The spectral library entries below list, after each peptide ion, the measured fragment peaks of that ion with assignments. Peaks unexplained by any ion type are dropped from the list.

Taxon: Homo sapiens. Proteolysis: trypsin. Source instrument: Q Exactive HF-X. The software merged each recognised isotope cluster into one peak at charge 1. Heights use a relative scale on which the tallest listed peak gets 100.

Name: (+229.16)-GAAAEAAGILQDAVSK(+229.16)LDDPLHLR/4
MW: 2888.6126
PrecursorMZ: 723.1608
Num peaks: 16
102.05 11 E immonium
110.07 17 H immonium
175.12 16 y1
230.17 37 whole tag
358.23 6 b2
429.27 14 b3
500.30 23 b4
601.35 7 a5
629.35 62 b5
635.40 100 y5
700.38 51 b6
750.42 7 y6
771.42 24 b7
828.44 70 b8
941.52 6 b9
1592.93 7 y12
Posterior probability: 99%

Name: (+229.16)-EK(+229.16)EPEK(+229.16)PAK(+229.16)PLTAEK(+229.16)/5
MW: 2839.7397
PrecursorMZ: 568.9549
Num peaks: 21
230.17 100 whole tag
376.28 32 y1
505.32 26 y2
565.35 22 precursor-H2O^5+
565.55 29 precursor-NH3^5+
565.75 22 precursor-NH3^5+ 13C
576.36 47 y3
590.72 20 y10^3+
677.40 65 y4
817.52 29 a3
845.51 79 b3
887.54 80 y6
1071.61 33 b5
1412.89 81 y9
1428.87 44 b6
1926.22 32 a9
1954.21 85 b9
1996.24 88 y12
2136.36 38 a11
2164.35 52 b11
2465.47 43 b14
Posterior probability: 99%

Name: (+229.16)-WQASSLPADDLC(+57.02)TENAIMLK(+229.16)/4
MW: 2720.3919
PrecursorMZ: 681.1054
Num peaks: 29
102.05 7 E immonium
104.05 8 M immonium
133.04 8 C(cam) immonium
141.10 9 internal PA-CO
169.10 9 internal PA
230.17 49 whole tag
284.12 20 internal PAD
376.28 89 y1
399.15 48 internal PADD
416.25 11 b1
489.36 76 y2
512.23 15 internal PADDL
516.31 16 a2
544.31 47 b2
615.35 34 b3
620.40 100 y3
672.27 7 internal PADDLC(+57.02)
684.37 19 b4-H2O
702.38 27 b4
733.48 29 y4
761.41 14 a5
771.40 74 b5-H2O
789.41 80 b5
804.52 11 y5
874.50 14 a6
884.48 14 b6-H2O
902.49 40 b6
918.56 11 y6
1300.64 7 b10
Posterior probability: 99%